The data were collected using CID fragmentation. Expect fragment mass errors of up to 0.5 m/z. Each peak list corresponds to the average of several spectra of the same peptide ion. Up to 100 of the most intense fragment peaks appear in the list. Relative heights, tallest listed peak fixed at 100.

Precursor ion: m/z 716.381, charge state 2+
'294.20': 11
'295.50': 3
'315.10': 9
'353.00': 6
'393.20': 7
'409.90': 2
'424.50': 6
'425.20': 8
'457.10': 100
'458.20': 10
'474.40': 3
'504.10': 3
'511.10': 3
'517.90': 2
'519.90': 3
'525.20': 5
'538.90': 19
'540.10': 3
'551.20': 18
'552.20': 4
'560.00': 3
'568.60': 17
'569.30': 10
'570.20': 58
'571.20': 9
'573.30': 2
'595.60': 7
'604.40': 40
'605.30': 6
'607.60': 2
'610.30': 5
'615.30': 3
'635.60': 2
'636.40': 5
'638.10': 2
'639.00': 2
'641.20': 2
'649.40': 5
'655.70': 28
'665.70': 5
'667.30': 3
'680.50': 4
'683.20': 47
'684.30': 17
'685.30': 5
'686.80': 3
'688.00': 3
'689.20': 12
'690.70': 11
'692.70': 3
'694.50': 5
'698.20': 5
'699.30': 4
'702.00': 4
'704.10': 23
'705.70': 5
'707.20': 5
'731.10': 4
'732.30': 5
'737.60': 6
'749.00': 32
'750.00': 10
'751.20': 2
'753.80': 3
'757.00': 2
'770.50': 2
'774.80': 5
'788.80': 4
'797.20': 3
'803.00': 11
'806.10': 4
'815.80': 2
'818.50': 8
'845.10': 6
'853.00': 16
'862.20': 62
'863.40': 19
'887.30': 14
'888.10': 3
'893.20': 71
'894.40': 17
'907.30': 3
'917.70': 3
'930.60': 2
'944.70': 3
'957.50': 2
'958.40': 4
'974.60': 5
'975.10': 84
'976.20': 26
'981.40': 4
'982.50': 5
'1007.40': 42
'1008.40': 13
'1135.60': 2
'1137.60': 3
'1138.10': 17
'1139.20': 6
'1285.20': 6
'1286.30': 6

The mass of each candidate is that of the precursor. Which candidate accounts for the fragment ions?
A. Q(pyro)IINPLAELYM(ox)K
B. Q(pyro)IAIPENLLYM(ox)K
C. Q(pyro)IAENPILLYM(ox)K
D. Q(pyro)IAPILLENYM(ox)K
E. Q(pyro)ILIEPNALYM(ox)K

C
Matched fragment ions of the b and y series: 9 for A, 12 for B, 16 for C, 10 for D and 9 for E.

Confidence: 0.99
Peaks accounted for:
| m/z | ion |
|---|---|
| 294.20 | y2 |
| 425.20 | b4 |
| 457.10 | y3 |
| 458.20 | y3 iso1 |
| 511.10 | a5 |
| 538.90 | b5 |
| 540.10 | b5 iso1 |
| 568.60 | y9++ |
| 570.20 | y4 |
| 571.20 | y4 iso1 |
| 604.40 | y10++ |
| 683.20 | y5 |
| 684.30 | y5 iso1 |
| 731.10 | b7-H2O |
| 749.00 | b7 |
| 750.00 | b7 iso1 |
| 862.20 | b8 |
| 893.20 | y7 |
| 958.40 | b9-NH3 |
| 975.10 | b9 |
| 976.20 | b9 iso1 |
| 1007.40 | y8 |
| 1008.40 | y8 iso1 |